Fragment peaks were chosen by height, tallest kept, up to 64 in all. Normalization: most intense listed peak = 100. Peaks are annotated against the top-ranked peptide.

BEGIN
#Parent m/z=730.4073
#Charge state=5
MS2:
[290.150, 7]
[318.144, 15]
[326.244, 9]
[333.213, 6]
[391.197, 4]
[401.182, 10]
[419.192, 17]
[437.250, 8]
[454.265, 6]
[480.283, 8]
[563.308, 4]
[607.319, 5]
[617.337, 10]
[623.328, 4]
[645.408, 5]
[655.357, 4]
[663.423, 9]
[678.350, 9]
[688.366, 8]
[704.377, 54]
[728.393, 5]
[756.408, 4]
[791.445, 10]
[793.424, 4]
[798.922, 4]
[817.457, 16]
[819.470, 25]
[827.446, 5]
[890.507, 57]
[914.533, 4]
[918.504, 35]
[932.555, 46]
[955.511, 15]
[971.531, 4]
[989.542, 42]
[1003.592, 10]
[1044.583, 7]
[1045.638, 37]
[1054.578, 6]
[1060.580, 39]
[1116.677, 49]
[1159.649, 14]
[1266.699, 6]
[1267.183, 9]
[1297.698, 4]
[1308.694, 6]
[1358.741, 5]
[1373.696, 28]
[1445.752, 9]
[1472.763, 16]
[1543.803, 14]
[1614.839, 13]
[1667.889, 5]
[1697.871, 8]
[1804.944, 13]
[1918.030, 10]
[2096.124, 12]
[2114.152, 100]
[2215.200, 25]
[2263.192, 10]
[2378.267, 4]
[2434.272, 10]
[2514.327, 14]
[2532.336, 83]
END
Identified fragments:
- 333.213: y3
- 480.283: y4
- 617.337: y5
- 704.377: y6
- 817.457: y7
- 918.504: y8
- 989.542: y9
- 1060.580: y10
- 1159.649: y11
- 1358.741: y13
- 798.922: y15²⁺
- 1667.889: y16
- 1804.944: y17
- 1918.030: y18
- 2114.152: y20
- 2215.200: y21
- 2378.267: y22
- 793.424: y22³⁺
- 2532.336: y24
- 326.244: b3
- 663.423: b6
- 932.555: b9
- 1045.638: b10
- 1116.677: b11
- 971.531: y9-H2O
- 2096.124: y20-H2O
- 2514.327: y24-H2O
- 645.408: b6-H2O
- 318.144: int PGY
- 419.192: int PGYT
- 437.250: int VISH
- 454.265: int PTAIA
Putative peptide: IIVISHPTAIAPGYTPVLHAHTAQVAATISHFVSK
Match probability: 0.99
Runners-up: n/a
Mods: none; Calculated monoisotopic mass: 3646.9988 Da; Mass error: +0.4 ppm; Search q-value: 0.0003; Protein match: Elongation factor 1-alpha (ef1a, A0A060HQ54); Taxon: Nitrososphaera viennensis

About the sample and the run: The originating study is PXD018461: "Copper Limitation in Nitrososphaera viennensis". The material is from Nitrososphaera viennensis EN76. Biomass filtered, bead-beating lysis, TRIzol protein extraction, methanol/acetone wash, in-solution Lys-C/trypsin digestion, desalting; 0.5 µg peptides on EASY-Spray C18, label-free DDA HCD on Q Exactive Plus. Sample conditions: strain: EN76; material: cells; treatment: copper limitation (TETA chelator); time: 13 days; extract: TRIzol protein extract. The digest was prepared with trypsin. Mass spectrometer: Q Exactive Plus. Where isotope peaks gave a fragment's charge, it was converted to its singly charged m/z.